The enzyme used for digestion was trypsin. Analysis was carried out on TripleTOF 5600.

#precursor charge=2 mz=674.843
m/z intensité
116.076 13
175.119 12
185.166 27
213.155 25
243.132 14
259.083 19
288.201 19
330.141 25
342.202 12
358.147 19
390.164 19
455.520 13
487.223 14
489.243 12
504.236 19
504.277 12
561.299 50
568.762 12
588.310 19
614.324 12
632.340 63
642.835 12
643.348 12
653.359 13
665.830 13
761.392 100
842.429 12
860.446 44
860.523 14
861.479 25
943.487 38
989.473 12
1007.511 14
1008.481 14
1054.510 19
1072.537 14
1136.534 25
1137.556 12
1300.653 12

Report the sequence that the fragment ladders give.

For precursor m/z 674.843 and charge 2+: neutral mass 1347.671 Da.

Start at 19.018 (water plus a proton) and follow the y series from the C-terminus:
y1 175.119: +156.101 = R
y2 288.201: +113.082 = L/I
y4 504.277: +216.076 = a gap that could be C + L/I, or D + T, or E + S
y5 561.299: +57.022 = G
y6 632.340: +71.041 = A
y7 761.392: +129.052 = E
y8 860.446: +99.054 = V
y10 1136.534: +276.088 = a gap that could be E + M(+15.99)
Beyond the last y ion, up to the whole peptide (MH+): 212.14 = a gap that could be L/I + V

In the b series, reading runs from the N-terminus and begins at a proton (1.007):
b? 342.202: +341.195 = a gap that this step does not resolve
b? 489.243: +147.041 = M(+15.99)
b? 588.310: +99.067 = V

From b 342.202, y 1136.534 and the neutral mass: 129.05 = E

Partial sequence: [gap 212.14]EM(ox)VEAG[gap 216.076]LR. I and L are not distinguished.

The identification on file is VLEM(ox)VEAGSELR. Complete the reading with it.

212.14 = VL (calculated 212.152)
216.076 = SE (calculated 216.075)
Total: 1347.670 Da calculated, 1347.671 Da from the precursor.

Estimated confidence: 0.99
Marked peaks: 175.119 is y1; 185.166 is a2; 243.132 is int LE; 288.201 is y2; 342.202 is b3; 489.243 is b4; 504.236 is y9(2+); 504.277 is y4; 561.299 is y5; 568.762 is y10(2+); 588.310 is b5; 614.324 is y6-18; 632.340 is y6; 665.830 is parent-18(2+); 761.392 is y7; 842.429 is y8-18; 860.446 is y8; 943.487 is y9-64; 989.473 is y9-18; 1136.534 is y10